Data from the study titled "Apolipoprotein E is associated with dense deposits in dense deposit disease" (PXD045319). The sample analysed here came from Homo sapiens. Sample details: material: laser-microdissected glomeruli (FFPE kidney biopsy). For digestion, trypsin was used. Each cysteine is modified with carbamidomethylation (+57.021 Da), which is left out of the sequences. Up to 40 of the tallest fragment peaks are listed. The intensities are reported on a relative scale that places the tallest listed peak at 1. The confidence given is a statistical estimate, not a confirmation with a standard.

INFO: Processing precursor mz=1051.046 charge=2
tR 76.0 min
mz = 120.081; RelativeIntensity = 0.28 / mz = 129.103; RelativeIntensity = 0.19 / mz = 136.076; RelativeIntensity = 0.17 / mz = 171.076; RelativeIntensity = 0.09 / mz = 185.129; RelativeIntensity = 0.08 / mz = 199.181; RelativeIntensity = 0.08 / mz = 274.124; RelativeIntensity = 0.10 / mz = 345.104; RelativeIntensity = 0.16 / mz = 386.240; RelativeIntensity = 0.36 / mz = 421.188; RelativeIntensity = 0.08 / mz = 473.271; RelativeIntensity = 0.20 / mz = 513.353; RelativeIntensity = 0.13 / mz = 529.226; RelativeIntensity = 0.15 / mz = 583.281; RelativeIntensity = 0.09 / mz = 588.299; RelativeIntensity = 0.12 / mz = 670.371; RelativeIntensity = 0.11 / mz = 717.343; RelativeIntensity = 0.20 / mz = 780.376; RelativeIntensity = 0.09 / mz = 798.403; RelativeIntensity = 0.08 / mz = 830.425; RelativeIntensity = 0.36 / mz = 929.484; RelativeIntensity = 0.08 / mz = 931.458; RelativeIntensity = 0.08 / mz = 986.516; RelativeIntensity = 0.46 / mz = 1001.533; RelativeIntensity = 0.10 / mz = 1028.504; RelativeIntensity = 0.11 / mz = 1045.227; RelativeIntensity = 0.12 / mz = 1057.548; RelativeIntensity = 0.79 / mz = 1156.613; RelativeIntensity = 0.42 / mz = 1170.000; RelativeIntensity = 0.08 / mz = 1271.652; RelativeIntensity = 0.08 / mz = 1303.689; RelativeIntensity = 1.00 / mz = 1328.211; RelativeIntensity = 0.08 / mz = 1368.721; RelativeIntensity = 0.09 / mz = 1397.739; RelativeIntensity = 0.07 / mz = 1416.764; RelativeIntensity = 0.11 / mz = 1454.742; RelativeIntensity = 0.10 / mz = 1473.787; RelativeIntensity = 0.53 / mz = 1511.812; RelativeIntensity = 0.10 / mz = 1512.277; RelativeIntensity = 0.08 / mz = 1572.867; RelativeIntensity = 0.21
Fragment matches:
386.240 y4
473.271 y5 +S
588.299 y6 +D
717.343 y7 +E
830.425 y8 +L
929.484 y9 +V
986.516 y10 +G
1057.548 y11 +A
1156.613 y12 +V
1303.689 y13 +F
1416.764 y14 +I
1473.787 y15 +G
1572.867 y16 +V
185.129 b2 +LA
529.226 b6
798.403 b9 +VGI
1271.652 b14
129.103 y1-H2O
345.104 int. GGN[Deamidated]D
120.081 immonium F
Top candidate: LAGGN[Deamidated]DVGIFVAGVLEDSPAAK
Assignment confidence: high, 90%
PTMs: deamidation on N5
Calculated monoisotopic mass: 2100.0739 Da
Cleavages seen: 14 of 21
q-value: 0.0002
Organism: Homo sapiens
Observed mass: 2100.077 Da